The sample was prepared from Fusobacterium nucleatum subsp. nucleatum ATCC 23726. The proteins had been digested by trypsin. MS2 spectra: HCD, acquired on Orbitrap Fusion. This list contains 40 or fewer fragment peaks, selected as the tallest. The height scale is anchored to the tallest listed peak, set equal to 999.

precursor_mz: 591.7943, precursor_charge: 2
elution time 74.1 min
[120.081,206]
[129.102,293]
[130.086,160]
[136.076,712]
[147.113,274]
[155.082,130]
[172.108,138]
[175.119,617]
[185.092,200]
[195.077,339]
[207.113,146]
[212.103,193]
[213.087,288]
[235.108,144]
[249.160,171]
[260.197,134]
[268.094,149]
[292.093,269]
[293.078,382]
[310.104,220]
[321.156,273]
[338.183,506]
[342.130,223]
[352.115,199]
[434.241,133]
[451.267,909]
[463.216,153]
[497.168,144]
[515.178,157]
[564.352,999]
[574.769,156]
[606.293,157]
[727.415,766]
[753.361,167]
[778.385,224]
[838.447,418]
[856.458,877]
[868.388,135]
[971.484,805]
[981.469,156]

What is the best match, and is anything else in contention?
NPDEYILYR, probability 0.99

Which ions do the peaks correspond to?
mz,ion
175.119,y1+
338.183,y2+
451.267,y3+
564.352,y4+
727.415,y5+
856.458,y6+
971.484,y7+
212.103,b2+
321.156,y2-NH3+
434.241,y3-NH3+
838.447,y6-H2O+
195.077,b2-NH3+
310.104,b3-NH3+
185.092,internal-PD-CO
213.087,internal-PD
342.130,internal-PDE
136.076,Y immonium

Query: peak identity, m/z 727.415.
That's y5+ at m/z 727.415, in other words the last 5 residues (YILYR), charge 1+.

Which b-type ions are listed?
b2.

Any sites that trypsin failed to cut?
No site was missed.

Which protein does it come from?
Tetratricopeptide repeat protein (HMPREF0397_1026, D5RCU1), residues 820 to 828.